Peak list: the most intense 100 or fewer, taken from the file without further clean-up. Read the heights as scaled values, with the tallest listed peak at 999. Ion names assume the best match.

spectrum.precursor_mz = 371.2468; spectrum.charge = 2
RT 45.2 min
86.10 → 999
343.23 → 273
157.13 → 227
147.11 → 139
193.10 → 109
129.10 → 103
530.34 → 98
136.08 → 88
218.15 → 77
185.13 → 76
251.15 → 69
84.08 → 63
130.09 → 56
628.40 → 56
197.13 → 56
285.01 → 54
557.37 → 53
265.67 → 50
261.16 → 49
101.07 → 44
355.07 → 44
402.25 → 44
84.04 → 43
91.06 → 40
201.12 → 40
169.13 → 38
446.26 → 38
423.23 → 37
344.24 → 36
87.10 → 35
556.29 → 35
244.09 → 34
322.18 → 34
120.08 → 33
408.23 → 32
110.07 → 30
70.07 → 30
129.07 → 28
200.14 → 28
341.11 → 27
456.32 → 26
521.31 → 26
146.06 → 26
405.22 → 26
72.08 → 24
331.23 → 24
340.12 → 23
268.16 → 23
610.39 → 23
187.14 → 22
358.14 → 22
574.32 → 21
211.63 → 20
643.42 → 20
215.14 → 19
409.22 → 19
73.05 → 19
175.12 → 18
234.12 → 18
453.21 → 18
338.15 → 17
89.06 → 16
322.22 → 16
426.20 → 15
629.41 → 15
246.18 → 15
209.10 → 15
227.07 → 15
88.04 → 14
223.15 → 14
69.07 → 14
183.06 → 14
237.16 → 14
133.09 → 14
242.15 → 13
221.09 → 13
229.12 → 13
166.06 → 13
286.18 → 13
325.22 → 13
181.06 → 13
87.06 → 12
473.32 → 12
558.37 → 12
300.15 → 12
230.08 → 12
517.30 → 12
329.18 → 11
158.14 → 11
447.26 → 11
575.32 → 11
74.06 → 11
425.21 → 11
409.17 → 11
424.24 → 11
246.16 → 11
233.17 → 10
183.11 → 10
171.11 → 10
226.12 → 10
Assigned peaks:
mz,ion
70.07,imm P
72.08,imm V
74.06,imm T
84.08,imm K-17
86.10,imm L/I
87.10,imm L/I iso1
129.10,y1-18
130.09,y1-17
147.11,y1
157.13,a2
158.14,a2 iso1
169.13,internal PV-28
185.13,b2
187.14,internal TL-28
197.13,internal PV
215.14,internal TL
246.18,y2
268.16,b3-18
286.18,b3
325.22,y3-18
343.23,y3
344.24,y3 iso1
456.32,y4
557.37,y5
558.37,y5 iso1
610.39,y6-18
628.40,y6
629.41,y6 iso1
Rank 1: LATLPVK (prob. 99%)
Modifications: none
Formula: C35H64N8O9
Precursor mass error: -0.8 ppm
Share of listed intensity explained: 56%
Bond coverage: 6 of 6
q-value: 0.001
Taxon: Segatella baroniae
Cleavage: one end was not made by the enzyme
Residues whose order the peaks leave open: none

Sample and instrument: Material from Segatella baroniae B14 was analysed. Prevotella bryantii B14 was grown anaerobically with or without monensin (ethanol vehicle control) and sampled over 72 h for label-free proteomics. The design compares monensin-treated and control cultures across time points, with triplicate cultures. Recorded for this sample: strain: B14; material: cells; medium: M2-B. Proteins were cut into peptides with trypsin. Recorded with HCD fragmentation (instrument: Q Exactive HF).